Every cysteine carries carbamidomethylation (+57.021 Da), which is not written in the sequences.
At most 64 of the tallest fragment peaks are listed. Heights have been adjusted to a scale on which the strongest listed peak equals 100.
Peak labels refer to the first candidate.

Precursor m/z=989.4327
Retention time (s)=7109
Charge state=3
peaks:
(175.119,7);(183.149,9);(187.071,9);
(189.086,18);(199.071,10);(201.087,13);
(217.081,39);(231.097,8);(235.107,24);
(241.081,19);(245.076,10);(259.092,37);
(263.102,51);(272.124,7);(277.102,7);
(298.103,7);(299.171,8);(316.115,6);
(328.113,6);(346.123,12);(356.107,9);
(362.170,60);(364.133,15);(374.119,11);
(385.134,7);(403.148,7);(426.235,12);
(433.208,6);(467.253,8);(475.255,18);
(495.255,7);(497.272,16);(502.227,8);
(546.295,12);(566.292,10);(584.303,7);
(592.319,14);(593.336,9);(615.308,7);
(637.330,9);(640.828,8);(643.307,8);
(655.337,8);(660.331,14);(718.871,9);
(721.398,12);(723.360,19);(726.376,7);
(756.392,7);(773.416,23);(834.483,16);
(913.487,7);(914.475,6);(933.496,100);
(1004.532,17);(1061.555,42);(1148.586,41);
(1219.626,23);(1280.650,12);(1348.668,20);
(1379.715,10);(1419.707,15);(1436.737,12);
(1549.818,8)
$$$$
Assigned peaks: y2 +EE = 277.102 | y3 +S = 364.133 | b2 +DF = 263.102 | b3 +V = 362.170 | b4 +I = 475.255 | b5 +A = 546.295 | b6 +N = 660.331 | b7 +I = 773.416 | y2-H2O = 259.092 | y3-H2O = 346.123 | b6-NH3 = 643.307 | b7-NH3 = 756.392 | a2 = 235.107 | internal AAE = 272.124 | internal EEG-H2O = 298.103 | internal IAN = 299.171 | internal EEG = 316.115 | internal EED-H2O = 356.107 | internal EED = 374.119 | internal EGES = 403.148 | internal PSGLA = 426.235 | internal PSGLAA = 497.272
Sequences that fit: {"DFVIANISAPSGLAASAAEEEDEEGESEE": 0.90}
Modified residues: none
Cleavages seen: 8 of 28
Protein match: Large ribosomal subunit protein bL25 (rplY, Q5LV90)
Position in protein: 179-207
Taxon: Ruegeria pomeroyi
Stretches of unproven order: D1-F2, S8-E26
Looks chimeric with: VLHSGVGAITETDVGLAEASGAPIMGFNVR/3 at m/z 990.18, with y1 = 175.119 | y5 = 592.319 | b6 = 593.336 | b8 = 721.398 | y6 = 723.360 | b9 = 834.483 | y8 = 933.496 | y9 = 1004.532 | y10 = 1061.555 | y11 = 1148.586 | y12 = 1219.626 | b13 = 1280.650 | y13 = 1348.668 | b14 = 1379.715 | y14 = 1419.707 | b15 = 1436.737 | b16 = 1549.818

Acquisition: Species listed for the study: Alteromonas macleodii and Ruegeria pomeroyi DSS-3. Conditions of this sample: strain: DSS-3; material: cells; medium: acetate. The proteins underwent trypsin digestion. Instrument | Orbitrap Fusion.